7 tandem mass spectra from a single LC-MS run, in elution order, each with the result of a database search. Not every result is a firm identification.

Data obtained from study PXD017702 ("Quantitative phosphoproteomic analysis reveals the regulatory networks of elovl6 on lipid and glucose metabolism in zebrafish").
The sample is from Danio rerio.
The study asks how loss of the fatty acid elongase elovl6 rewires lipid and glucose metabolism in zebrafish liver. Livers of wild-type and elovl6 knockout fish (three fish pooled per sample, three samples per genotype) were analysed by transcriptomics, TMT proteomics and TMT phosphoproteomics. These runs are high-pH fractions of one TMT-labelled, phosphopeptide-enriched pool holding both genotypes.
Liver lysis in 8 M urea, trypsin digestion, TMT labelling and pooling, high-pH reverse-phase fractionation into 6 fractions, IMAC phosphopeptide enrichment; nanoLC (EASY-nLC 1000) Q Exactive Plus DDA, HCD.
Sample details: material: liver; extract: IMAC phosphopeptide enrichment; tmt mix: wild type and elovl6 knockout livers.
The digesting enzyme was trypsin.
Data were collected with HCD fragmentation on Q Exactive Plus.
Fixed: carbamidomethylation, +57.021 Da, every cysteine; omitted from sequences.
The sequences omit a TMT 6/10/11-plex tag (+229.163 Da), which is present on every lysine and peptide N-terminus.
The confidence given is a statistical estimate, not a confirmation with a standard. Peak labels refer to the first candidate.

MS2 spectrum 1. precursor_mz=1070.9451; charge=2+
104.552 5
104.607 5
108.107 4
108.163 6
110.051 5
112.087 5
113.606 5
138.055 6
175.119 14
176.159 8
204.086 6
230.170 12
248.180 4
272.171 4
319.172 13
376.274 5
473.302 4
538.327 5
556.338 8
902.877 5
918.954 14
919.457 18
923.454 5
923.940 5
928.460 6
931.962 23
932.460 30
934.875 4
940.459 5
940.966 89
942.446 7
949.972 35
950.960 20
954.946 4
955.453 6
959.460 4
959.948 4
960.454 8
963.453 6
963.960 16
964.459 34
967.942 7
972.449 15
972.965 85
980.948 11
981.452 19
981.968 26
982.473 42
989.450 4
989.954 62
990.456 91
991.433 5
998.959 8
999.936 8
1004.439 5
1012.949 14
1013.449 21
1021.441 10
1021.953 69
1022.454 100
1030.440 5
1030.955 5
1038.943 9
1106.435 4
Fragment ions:
175.119 → y1+ +R
319.172 → y3+ +GS
1106.435 → y10+
473.302 → b2+ +SR
556.338 → b3-H3PO4+
1021.953 → parent-H3PO4++
1038.943 → parent-CH4SO++
112.087 → imm. R-NH3
230.170 → tag ion
1022.454 → parent-H3PO4++ 13C
Top hit: SRT(+79.97)TS(+79.97)LSSSYSM(+15.99)EGSR, 15% or S(+79.97)RTTS(+79.97)LSSSYSM(+15.99)EGSR, 10% or SRT(+79.97)T(+79.97)SLSSSYSM(+15.99)EGSR, 5% or SRTT(+79.97)S(+79.97)LSSSYSM(+15.99)EGSR, 5%
Positional isomers that this scan does not fully resolve.

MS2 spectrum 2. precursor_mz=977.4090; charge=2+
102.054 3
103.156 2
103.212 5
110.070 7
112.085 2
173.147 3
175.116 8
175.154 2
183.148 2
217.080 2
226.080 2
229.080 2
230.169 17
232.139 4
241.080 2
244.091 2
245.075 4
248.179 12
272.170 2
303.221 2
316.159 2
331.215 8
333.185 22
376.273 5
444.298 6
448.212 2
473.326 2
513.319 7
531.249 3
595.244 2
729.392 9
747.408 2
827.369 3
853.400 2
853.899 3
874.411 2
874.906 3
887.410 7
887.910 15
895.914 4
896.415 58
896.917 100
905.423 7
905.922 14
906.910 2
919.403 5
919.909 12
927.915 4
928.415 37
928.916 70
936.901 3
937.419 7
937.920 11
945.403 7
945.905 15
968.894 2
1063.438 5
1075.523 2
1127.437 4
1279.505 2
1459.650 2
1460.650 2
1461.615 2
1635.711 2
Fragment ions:
175.116 → y1+ +R
232.139 → y2+ +G
333.185 → y3+ +T
448.212 → y4+ +D
595.244 → y5+ +M(+15.99)
1127.437 → y10+
331.215 → b1+ +T
444.298 → b2+ +L
827.369 → b5+ +S(+79.97)TD
316.159 → y3-NH3+
531.249 → y5-CH4SO+
1063.438 → y10-CH4SO+
1279.505 → y12-CH4SO+
513.319 → b3-H3PO4+
729.392 → b5-H3PO4+
1075.523 → b8-H3PO4+
303.221 → a1+
928.415 → parent-H3PO4++
945.403 → parent-CH4SO++
968.894 → parent-NH3++
102.054 → imm. E
112.085 → imm. R-NH3
230.169 → tag ion
928.916 → parent-H3PO4++ 13C
945.905 → parent-CH4SO++ 13C
Top hit: TLS(+79.97)TDMSQGEM(+15.99)DTGR, 85% or TLST(+79.97)DMSQGEM(+15.99)DTGR, 10%
Positional isomers that this scan does not fully resolve.
Modified residues: phosphorylation on S3 and oxidation on M11

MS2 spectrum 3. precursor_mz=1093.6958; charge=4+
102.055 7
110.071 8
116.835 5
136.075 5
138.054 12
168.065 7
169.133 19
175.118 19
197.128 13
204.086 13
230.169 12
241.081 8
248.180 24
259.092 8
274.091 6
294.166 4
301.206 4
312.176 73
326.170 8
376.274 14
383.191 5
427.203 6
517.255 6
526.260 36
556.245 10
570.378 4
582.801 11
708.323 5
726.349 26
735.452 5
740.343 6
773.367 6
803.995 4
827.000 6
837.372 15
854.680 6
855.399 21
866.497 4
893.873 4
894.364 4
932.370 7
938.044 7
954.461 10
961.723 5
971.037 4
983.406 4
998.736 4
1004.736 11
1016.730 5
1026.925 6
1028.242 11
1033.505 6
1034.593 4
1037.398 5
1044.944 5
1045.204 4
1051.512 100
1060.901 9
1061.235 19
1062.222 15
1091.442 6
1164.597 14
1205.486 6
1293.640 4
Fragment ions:
175.118 → y1+ +R
312.176 → y2+ +H
427.203 → y3+ +D
556.245 → y4+ +E
726.349 → y6+ +GI
855.399 → y7+ +E
954.461 → y8+ +V
1051.512 → y9+ +P
526.260 → y9++
1164.597 → y10+ +L
582.801 → y10++
1293.640 → y11+ +E
301.206 → b1+ +A
708.323 → b4+ +MM(+15.99)E
837.372 → b5+ +E
893.873 → b13++
1026.925 → b15++ +HE
1091.442 → b16++ +E
1205.486 → b18++ +NN
803.995 → b18+++
294.166 → y2-H2O+
1033.505 → y9-H2O+
517.255 → y9-H2O++
773.367 → b5-CH4SO+
169.133 → int PV-CO
197.128 → int PV
241.081 → int EE-H2O
259.092 → int EE
326.170 → int PVE
383.191 → int PVEG
102.055 → imm. E
110.071 → imm. H
136.075 → imm. Y
230.169 → tag ion
Top hit: AMM(+15.99)EEPLENDHEDHEENNS(+79.97)TYS(+79.97)AELPVEGIEDHR, 25% or AM(+15.99)MEEPLENDHEDHEENNS(+79.97)T(+79.97)YSAELPVEGIEDHR, 15% or AMM(+15.99)EEPLENDHEDHEENNS(+79.97)T(+79.97)YSAELPVEGIEDHR, 15% or AMM(+15.99)EEPLENDHEDHEENNST(+79.97)YS(+79.97)AELPVEGIEDHR, 10%
Positional isomers that this scan does not fully resolve.

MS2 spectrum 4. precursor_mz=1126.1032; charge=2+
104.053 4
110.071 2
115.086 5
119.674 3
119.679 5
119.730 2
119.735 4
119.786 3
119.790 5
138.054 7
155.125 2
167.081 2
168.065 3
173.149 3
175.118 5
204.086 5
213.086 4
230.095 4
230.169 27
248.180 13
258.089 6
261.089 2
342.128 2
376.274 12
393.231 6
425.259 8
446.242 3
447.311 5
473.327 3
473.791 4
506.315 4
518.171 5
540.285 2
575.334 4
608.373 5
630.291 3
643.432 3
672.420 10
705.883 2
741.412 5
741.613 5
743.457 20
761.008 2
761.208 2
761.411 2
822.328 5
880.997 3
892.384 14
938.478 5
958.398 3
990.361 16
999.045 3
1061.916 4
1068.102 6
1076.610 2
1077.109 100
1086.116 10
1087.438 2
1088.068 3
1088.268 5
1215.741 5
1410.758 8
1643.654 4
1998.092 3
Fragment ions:
376.274 → y1+ +K
447.311 → y2+ +A
672.420 → y4+ +PQ
743.457 → y5+ +A
1215.741 → y7+ +KD
608.373 → y7++
393.231 → b1+ +Y
506.315 → b2+ +L
880.997 → y12-H3PO4++
575.334 → b3-H3PO4+
1410.758 → b8-H3PO4+
705.883 → b8-H3PO4++
1077.109 → parent-H3PO4++
230.169 → tag ion
Top hit: YLS(+79.97)FTDKDAPQAK, 95%
Modified residues: phosphorylation on S3

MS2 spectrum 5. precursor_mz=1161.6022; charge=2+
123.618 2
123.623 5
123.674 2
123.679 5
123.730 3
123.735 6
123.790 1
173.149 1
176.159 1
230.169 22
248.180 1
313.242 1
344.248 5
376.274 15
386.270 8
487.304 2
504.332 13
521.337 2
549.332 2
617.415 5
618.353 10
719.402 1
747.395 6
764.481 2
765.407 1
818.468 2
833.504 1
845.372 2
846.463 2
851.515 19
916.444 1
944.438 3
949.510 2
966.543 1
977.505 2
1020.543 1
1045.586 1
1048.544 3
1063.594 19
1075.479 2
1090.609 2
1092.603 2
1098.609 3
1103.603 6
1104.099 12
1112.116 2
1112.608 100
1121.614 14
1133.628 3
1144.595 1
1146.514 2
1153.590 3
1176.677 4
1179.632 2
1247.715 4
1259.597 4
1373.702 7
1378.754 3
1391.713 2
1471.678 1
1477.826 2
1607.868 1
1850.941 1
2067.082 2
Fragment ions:
376.274 → y1+ +K
504.332 → y2+ +Q
617.415 → y3+ +I
764.481 → y4+ +F
851.515 → y5+ +S
966.543 → y6+ +D
1063.594 → y7+ +P
1176.677 → y8+ +L
1247.715 → y9+ +A
1378.754 → y10+ +M
1477.826 → y11+ +V
386.270 → b1+ +R
549.332 → b2+ +Y
845.372 → b4+ +S(+79.97)E
944.438 → b5+ +V
1075.479 → b6+ +M
1146.514 → b7+ +A
1259.597 → b8+ +L
1471.678 → b10+ +PD
487.304 → y2-NH3+
833.504 → y5-H2O+
949.510 → y6-NH3+
1045.586 → y7-H2O+
618.353 → b3-H3PO4+
747.395 → b4-H3PO4+
846.463 → b5-H3PO4+
977.505 → b6-H3PO4+
1048.544 → b7-H3PO4+
1373.702 → b10-H3PO4+
521.337 → a2+
916.444 → a5+
1112.608 → parent-H3PO4++
230.169 → tag ion
Top hit: RYS(+79.97)EVMALPDSFIQK, 99%
Modified residues: phosphorylation on S3

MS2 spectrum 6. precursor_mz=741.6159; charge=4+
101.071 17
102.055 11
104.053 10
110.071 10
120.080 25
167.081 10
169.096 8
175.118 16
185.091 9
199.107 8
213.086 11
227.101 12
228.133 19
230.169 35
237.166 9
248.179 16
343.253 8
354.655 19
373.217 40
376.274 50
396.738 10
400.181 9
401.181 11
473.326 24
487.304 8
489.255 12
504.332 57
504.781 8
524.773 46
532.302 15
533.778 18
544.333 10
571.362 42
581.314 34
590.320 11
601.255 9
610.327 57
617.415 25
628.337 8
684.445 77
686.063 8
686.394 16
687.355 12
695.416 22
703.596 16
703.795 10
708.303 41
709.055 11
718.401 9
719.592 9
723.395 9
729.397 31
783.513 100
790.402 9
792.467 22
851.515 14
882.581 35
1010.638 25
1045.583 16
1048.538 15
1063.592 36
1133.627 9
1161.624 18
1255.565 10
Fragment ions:
175.118 → y1+ +R
373.217 → y3+ +PT
708.303 → y6+ +PGT(+79.97)
354.655 → y6++
343.253 → b1+ +L
571.362 → b3+ +LD
684.445 → b4+ +L
783.513 → b5+ +V
882.581 → b6+ +V
1010.638 → b7+ +Q
610.327 → y6-H3PO4+
1255.565 → y12-H3PO4+
400.181 → int QPSS
601.255 → int PSSQNS
101.071 → imm. Q
102.055 → imm. E
104.053 → imm. M
230.169 → tag ion
Top hit: LLDLVVQPSSQNSPESSNMPGT(+79.97)PTR, 90%
Modified residues: phosphorylation on T22

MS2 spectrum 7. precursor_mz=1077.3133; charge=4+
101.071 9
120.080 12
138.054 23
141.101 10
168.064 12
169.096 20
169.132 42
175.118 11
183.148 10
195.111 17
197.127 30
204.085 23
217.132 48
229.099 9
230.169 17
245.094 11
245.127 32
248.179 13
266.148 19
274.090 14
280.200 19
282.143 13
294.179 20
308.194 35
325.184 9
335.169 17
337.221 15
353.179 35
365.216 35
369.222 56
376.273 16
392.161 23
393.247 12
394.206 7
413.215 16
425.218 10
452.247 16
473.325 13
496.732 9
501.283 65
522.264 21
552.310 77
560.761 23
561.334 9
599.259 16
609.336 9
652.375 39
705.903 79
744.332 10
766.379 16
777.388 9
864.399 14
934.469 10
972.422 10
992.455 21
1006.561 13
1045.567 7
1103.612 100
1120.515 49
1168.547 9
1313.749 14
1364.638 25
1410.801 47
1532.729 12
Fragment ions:
175.118 → y1+ +R
369.222 → y3+ +PP
652.375 → y6+ +PSV
1006.561 → y10+
1103.612 → y11+ +P
552.310 → y11++
1313.749 → y13+ +PI
1410.801 → y14+ +P
705.903 → y14++
599.259 → b3+ +TST(+79.97)
864.399 → b6+ +PPA
992.455 → b7+ +Q
1120.515 → b8+ +Q
1364.638 → b10+ +PF
1532.729 → b12+ +PA
501.283 → b3-H3PO4+
141.101 → int PA-CO
169.096 → int PA
169.132 → int PV-CO
195.111 → int PP
197.127 → int PV
217.132 → int PF-CO
229.099 → int PM
245.094 → int M(+15.99)P
245.127 → int PF
266.148 → int PPA
282.143 → int PPS
294.179 → int PVP
308.194 → int PPI
353.179 → int PPSA
365.216 → int PAPV
392.161 → int PFM(+15.99)
393.247 → int PVPV
394.206 → int PPAQ
413.215 → int PFPA
425.218 → int PVPM
452.247 → int PPSAV
522.264 → int PPAQQ
561.334 → int PAPVPV
609.336 → int PFPAPV
101.071 → imm. Q
120.080 → imm. F
230.169 → tag ion
Top hit: TST(+79.97)PPAQQPFPAPVPVPMPPSAPFM(+15.99)PPIPPSAVPSVPPR, 35% or TST(+79.97)PPAQQPFPAPVPVPM(+15.99)PPSAPFMPPIPPSAVPSVPPR, 30% or TS(+79.97)TPPAQQPFPAPVPVPM(+15.99)PPSAPFMPPIPPSAVPSVPPR, 25%
Positional isomers that this scan does not fully resolve.